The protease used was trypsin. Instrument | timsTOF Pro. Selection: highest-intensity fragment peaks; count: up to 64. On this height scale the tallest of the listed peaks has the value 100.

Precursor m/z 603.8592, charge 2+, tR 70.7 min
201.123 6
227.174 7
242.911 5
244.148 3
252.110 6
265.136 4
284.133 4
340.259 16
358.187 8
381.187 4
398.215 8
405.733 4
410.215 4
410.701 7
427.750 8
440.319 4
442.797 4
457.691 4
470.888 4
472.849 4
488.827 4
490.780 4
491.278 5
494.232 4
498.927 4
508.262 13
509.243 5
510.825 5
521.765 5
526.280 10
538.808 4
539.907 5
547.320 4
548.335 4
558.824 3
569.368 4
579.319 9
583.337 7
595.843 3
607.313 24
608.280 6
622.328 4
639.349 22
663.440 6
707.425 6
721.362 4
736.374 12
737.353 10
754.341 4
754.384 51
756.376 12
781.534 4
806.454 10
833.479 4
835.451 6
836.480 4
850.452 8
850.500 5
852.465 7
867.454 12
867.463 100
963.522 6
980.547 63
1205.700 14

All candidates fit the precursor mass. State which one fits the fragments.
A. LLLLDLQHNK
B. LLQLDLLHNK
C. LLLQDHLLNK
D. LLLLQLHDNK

LLLLDLQHNK, option A.

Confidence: 0.99
Peak labels: 398.215 (y3); 526.280 (y4); 639.349 (y5); 754.384 (y6); 867.463 (y7); 980.547 (y8); 490.780 (y8 2+); 547.320 (y9 2+); 227.174 (b2); 340.259 (b3); 381.187 (y3-NH3); 508.262 (y4-H2O); 509.243 (y4-NH3); 622.328 (y5-NH3); 736.374 (y6-H2O); 737.353 (y6-NH3); 850.452 (y7-NH3); 963.522 (y8-NH3); 538.808 (y9-NH3 2+); 663.440 (b6-H2O); 252.110 (internal-HN); 494.232 (internal-DLQH); 491.278 (y8 2+ isotope)